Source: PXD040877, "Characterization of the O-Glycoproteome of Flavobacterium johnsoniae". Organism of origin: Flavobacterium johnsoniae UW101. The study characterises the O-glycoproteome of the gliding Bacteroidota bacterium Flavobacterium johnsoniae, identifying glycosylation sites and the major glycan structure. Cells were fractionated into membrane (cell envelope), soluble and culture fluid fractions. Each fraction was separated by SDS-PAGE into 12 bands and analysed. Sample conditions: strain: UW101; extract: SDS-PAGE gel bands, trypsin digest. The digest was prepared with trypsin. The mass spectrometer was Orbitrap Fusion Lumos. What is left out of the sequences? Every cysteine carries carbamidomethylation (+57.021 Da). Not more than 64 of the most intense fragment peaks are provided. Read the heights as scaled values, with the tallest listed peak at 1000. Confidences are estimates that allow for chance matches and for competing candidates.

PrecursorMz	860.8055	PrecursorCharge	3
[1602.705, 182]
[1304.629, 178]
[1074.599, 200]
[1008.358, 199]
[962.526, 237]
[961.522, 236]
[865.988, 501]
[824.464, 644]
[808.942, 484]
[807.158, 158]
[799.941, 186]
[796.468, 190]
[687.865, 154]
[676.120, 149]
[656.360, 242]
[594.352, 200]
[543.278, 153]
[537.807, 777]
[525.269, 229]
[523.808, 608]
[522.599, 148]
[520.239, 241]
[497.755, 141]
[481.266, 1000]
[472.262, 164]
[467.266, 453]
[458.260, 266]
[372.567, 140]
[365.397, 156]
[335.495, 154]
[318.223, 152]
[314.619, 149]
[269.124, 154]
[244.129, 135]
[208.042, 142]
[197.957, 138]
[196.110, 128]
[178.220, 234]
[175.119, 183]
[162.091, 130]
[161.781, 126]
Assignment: EKRPEIAHLISGGLDLIFDKETV [possible, 60%]; alternatively something unlisted [possible, 40%]
What each peak is: 244.129 is internal DK, 458.260 is y4-H2O, 472.262 is b8-H2O(2+), 481.266 is b8(2+), 520.239 is internal FDKE, 537.807 is b9(2+), 594.352 is b10(2+), 796.468 is a7, 799.941 is b15-H2O(2+), 808.942 is b15(2+), 824.464 is b7, 961.522 is b8, 962.526 is y18-NH3(2+), 1074.599 is b9